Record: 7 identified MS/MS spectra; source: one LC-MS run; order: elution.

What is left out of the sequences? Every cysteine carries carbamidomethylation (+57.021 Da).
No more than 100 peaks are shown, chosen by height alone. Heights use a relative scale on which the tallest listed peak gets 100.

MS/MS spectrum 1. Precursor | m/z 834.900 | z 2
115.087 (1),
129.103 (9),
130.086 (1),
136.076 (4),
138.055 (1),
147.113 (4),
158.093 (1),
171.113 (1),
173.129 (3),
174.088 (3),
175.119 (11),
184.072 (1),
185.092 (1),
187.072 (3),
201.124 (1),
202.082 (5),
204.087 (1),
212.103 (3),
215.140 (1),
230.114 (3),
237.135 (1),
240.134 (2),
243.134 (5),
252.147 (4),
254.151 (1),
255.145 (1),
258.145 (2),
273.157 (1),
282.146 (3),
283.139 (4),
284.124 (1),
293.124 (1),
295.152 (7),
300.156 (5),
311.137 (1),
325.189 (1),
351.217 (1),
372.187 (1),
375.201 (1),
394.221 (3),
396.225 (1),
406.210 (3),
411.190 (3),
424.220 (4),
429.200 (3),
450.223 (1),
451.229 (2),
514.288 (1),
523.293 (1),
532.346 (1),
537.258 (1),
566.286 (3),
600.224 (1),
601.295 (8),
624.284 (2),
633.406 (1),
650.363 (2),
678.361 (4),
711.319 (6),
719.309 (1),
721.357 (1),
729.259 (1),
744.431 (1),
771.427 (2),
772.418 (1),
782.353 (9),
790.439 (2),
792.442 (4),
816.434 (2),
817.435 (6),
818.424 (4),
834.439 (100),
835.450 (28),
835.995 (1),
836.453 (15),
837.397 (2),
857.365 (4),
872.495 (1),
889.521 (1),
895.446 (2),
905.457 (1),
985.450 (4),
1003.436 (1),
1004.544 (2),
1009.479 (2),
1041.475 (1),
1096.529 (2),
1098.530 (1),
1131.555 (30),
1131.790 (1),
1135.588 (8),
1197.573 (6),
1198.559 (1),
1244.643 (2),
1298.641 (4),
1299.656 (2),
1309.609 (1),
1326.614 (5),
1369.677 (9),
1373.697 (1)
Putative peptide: AASLETSNLASSSSSEK
Certainty: 0.99
Elemental formula: C66H113N19O31; Share of listed intensity explained: 13%
Labelled peaks: {"147.113": "y_1", "450.223": "y_4", "537.258": "y_5", "624.284": "y_6", "711.319": "y_7", "782.353": "y_8", "895.446": "y_9", "1009.479": "y_10", "1096.529": "y_11", "1197.573": "y_12", "1326.614": "y_13", "230.114": "b_3", "129.103": "y_1-H2O", "130.086": "y_1-NH3", "258.145": "y_2-H2O", "212.103": "b_3-H2O", "325.189": "b_4-H2O", "115.087": "a_2"}

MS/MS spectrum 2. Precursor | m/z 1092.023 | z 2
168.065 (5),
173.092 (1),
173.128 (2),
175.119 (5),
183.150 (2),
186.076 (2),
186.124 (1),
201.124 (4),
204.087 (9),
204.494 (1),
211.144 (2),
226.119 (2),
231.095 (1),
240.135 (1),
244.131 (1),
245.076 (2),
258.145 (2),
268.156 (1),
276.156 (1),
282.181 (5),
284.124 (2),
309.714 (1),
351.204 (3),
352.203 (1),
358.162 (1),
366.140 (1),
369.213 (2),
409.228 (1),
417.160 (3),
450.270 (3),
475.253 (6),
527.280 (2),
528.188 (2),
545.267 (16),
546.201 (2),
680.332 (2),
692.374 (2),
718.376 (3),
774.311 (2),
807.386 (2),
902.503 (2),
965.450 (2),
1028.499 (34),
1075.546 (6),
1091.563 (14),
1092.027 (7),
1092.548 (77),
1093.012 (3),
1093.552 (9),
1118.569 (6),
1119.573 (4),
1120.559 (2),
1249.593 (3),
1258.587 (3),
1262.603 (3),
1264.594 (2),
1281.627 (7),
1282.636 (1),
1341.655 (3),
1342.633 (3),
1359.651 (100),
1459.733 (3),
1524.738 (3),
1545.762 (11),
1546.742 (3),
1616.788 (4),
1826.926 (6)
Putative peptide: ATEDELDKYSEALKDAQEK
Certainty: 0.90
Elemental formula: C92H147N23O38; Share of listed intensity explained: 13%
Labelled peaks: {"276.156": "y_2", "475.253": "y_4", "718.376": "y_6", "902.503": "y_8", "1118.569": "y_10", "1281.627": "y_11", "1524.738": "y_13", "173.092": "b_2", "417.160": "b_4", "546.201": "b_5", "774.311": "b_7", "258.145": "y_2-H2O", "1264.594": "y_11-NH3", "284.124": "b_3-H2O", "528.188": "b_5-H2O", "1092.027": "parent++", "1119.573": "y_10 13C", "1282.636": "y_11 13C"}

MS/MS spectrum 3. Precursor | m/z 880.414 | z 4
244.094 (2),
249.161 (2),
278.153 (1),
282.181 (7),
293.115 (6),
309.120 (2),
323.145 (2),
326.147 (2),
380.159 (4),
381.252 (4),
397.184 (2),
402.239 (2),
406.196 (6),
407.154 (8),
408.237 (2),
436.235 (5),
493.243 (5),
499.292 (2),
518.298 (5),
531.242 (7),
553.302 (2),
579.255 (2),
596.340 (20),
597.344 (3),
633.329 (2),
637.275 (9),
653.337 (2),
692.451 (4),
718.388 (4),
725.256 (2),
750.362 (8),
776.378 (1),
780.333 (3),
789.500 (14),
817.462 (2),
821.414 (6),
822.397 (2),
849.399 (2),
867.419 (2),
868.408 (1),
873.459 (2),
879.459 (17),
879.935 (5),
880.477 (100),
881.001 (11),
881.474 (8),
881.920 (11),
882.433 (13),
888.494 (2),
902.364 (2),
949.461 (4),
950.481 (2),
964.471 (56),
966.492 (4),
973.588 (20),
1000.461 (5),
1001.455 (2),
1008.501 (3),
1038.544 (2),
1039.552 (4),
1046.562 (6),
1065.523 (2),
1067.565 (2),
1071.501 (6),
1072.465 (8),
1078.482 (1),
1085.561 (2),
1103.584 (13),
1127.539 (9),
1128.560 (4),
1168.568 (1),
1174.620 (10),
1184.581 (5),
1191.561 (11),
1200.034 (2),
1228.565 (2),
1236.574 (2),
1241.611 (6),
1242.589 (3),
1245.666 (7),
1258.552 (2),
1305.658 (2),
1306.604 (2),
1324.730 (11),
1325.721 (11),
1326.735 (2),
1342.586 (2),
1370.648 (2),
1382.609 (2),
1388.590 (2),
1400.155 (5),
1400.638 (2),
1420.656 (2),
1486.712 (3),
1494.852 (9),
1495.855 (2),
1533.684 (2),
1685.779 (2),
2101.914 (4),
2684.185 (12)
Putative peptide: NNPAIVIIGNNGQIHYDHQNDGANQALSSCQR
Certainty: 0.90
Elemental formula: C145H228N50O51S; Share of listed intensity explained: 14%
Labelled peaks: {"637.275": "y_5", "750.362": "y_6", "949.461": "y_8", "1191.561": "y_11", "1306.604": "y_12", "1420.656": "y_13", "1685.779": "y_15", "1200.034": "y_21++", "2684.185": "y_24", "1342.586": "y_24++", "326.147": "b_3", "397.184": "b_4", "309.120": "b_3-NH3", "380.159": "b_4-NH3", "493.243": "b_5-NH3", "1103.584": "b_11-NH3", "1184.581": "b_22-NH3++"}

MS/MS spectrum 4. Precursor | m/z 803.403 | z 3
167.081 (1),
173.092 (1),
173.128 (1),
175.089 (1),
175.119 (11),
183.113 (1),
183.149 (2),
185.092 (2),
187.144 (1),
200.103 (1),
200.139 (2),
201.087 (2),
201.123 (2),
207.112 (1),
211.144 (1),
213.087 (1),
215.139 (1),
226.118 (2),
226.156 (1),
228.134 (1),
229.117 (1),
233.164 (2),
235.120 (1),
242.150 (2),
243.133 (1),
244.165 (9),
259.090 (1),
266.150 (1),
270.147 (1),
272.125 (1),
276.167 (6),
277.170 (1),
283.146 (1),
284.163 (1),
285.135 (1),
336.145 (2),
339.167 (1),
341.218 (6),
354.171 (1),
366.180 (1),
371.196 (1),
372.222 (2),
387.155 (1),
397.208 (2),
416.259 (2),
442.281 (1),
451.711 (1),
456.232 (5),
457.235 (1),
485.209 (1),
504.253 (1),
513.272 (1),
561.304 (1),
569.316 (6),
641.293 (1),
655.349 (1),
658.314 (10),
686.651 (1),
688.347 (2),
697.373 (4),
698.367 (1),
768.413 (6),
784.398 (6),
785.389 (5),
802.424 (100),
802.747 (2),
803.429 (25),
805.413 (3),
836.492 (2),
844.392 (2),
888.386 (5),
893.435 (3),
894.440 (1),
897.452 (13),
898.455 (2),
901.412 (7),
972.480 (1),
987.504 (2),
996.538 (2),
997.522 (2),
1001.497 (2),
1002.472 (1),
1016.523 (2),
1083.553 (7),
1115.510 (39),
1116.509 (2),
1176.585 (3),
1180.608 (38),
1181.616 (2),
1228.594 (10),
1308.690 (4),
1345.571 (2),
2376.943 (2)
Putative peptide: RVDSAEWGVDLPSVEAQLGSHR
Certainty: 0.99
Elemental formula: C103H162N32O35; Share of listed intensity explained: 42%
Labelled peaks: {"175.119": "y_1", "456.232": "y_4", "569.316": "y_5", "697.373": "y_6", "768.413": "y_7", "897.452": "y_8", "1083.553": "y_10", "1180.608": "y_11", "658.314": "b_6", "844.392": "b_7", "901.412": "b_8", "1115.510": "b_10", "1228.594": "b_11", "354.171": "b_3-NH3", "641.293": "b_6-NH3", "167.081": "internal PS-H2O", "173.092": "internal AE-CO", "183.149": "internal LP-CO", "185.092": "internal PS", "200.103": "internal AQ", "201.087": "internal AE", "201.123": "internal DL-CO", "211.144": "internal LP", "229.117": "internal DL", "242.150": "internal QL", "272.125": "internal GVD", "457.235": "y_4 13C", "898.455": "y_8 13C", "1116.509": "b_10 13C", "1181.616": "y_11 13C"}

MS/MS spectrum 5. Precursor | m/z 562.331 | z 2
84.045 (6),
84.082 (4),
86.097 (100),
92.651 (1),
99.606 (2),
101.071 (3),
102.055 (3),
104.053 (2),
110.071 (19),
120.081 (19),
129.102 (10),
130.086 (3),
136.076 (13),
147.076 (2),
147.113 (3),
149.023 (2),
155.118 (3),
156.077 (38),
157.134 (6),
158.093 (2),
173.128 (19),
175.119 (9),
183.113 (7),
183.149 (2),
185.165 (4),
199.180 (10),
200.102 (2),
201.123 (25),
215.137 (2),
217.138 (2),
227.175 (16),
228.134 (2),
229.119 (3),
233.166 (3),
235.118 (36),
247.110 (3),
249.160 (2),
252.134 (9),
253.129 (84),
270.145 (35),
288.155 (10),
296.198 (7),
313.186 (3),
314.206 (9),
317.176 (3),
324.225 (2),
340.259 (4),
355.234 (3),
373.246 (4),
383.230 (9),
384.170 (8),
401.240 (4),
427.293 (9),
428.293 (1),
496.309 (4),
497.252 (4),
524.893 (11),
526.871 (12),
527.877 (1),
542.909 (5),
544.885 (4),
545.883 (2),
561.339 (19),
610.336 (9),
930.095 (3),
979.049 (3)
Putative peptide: TVIIKGFMSK
Certainty: 0.90
Elemental formula: C52H90N12O13S; Share of listed intensity explained: 33%
Labelled peaks: {"147.113": "y_1", "201.123": "b_2", "314.206": "b_3", "427.293": "b_4", "129.102": "y_1-H2O", "130.086": "y_1-NH3", "183.113": "b_2-H2O", "296.198": "b_3-H2O", "173.128": "a_2", "84.082": "K-NH3 immonium", "86.097": "L/I immonium", "104.053": "M immonium", "120.081": "F immonium", "428.293": "b_4 13C"}

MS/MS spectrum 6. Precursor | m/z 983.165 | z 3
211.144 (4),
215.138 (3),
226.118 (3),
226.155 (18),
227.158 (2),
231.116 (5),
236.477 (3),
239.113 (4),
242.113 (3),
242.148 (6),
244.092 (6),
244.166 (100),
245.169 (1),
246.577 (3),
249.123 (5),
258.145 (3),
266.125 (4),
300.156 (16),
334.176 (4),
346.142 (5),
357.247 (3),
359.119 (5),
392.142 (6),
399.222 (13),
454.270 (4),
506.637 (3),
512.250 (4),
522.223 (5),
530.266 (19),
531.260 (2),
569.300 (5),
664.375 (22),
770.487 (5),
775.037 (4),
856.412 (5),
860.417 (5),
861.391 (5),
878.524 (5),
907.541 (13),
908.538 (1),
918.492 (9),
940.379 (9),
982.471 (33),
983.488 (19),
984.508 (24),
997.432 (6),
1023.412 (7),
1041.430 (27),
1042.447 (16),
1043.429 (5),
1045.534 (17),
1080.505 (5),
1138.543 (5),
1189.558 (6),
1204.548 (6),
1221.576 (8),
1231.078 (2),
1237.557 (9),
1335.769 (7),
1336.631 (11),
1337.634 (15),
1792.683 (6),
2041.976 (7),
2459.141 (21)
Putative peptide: ALDQDMEHTPVVFEDVTLHQATLLPK
Certainty: 0.90
Elemental formula: C131H207N33O42S; Share of listed intensity explained: 46%
Labelled peaks: {"244.166": "y_2", "357.247": "y_3", "770.487": "y_7", "907.541": "y_8", "454.270": "y_8++", "1335.769": "y_12", "300.156": "b_3", "940.379": "b_8", "1041.430": "b_9", "1237.557": "b_11", "1336.631": "b_12", "226.155": "y_2-H2O", "1023.412": "b_9-H2O", "1080.505": "b_19-H2O++", "1231.078": "b_22-NH3++", "211.144": "internal LP", "215.138": "internal TL", "239.113": "internal HT", "244.092": "internal DQ", "266.125": "internal HQ", "359.119": "internal DQD", "227.158": "y_2-H2O 13C", "245.169": "y_2 13C", "908.538": "y_8 13C", "1337.634": "b_12 13C"}

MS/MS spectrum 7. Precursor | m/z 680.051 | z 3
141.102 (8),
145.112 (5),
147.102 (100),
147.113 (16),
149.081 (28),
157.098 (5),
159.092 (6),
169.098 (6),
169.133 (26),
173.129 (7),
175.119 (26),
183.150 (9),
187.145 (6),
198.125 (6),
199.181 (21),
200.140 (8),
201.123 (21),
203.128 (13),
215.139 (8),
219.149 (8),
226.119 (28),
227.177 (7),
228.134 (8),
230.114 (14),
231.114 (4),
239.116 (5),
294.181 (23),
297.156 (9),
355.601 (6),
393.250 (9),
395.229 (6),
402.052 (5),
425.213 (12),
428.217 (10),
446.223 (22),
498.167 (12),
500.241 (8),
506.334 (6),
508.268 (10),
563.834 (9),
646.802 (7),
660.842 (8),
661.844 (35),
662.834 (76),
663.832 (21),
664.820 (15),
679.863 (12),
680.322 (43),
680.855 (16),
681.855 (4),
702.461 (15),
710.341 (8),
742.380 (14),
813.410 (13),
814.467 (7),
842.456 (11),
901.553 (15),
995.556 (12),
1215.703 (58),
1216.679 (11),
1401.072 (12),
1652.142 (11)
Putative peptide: APPSIFAEVPQAQPVLVFK
Certainty: 0.90
Elemental formula: C98H152N22O25; Share of listed intensity explained: 12%
Labelled peaks: {"147.113": "y_1", "294.181": "y_2", "393.250": "y_3", "506.334": "y_4", "702.461": "y_6", "901.553": "y_8", "563.834": "y_10++", "169.098": "b_2", "813.410": "b_8", "141.102": "a_2"}

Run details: Sample organism: Ovis aries. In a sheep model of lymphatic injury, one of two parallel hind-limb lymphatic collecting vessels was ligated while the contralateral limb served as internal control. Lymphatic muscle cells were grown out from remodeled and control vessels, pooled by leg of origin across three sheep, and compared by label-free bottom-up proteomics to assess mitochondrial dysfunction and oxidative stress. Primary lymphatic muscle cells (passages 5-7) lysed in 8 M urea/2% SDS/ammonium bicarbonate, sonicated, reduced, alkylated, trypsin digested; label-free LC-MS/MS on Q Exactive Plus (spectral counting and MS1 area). Experimental condition: material: primary lymphatic muscle cells (cultured); medium: DMEM high glucose with 10% fetal bovine serum; pooling: cells pooled from three sheep by leg of origin. The proteins underwent trypsin digestion.